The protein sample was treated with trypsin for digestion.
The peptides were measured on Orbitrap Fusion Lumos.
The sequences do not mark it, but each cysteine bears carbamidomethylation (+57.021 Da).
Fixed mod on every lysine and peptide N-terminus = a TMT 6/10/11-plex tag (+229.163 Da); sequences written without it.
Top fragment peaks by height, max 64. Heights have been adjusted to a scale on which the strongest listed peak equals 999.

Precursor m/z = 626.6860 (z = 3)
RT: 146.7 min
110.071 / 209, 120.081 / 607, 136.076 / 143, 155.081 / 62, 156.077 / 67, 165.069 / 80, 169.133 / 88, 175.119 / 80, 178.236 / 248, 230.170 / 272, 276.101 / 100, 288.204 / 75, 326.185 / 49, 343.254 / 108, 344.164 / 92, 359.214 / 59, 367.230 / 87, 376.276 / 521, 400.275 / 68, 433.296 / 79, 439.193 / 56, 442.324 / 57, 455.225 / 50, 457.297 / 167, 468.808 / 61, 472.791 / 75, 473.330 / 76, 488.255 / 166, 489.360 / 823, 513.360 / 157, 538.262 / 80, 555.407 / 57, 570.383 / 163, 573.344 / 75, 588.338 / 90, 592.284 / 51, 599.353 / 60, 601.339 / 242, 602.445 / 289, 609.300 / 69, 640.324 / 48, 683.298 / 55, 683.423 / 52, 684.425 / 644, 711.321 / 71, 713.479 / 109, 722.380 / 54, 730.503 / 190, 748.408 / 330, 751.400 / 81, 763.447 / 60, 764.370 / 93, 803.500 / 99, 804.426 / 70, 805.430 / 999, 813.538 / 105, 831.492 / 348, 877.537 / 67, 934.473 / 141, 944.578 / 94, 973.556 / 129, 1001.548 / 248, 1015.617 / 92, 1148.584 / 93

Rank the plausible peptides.
GLGINFLAVATHELGH, near certain

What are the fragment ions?
* 110.071 = imm. H
* 120.081 = imm. F
* 156.077 = y1
* 230.170 = tag ion
* 326.185 = y3
* 400.275 = b2
* 439.193 = internal ATHE
* 455.225 = y4
* 457.297 = b3
* 570.383 = b4
* 592.284 = y5
* 684.425 = b5
* 764.370 = y7
* 803.500 = a6
* 831.492 = b6
* 934.473 = y9
* 944.578 = b7
* 1015.617 = b8

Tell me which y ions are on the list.
y1, y3, y4, y5, y7 and y9.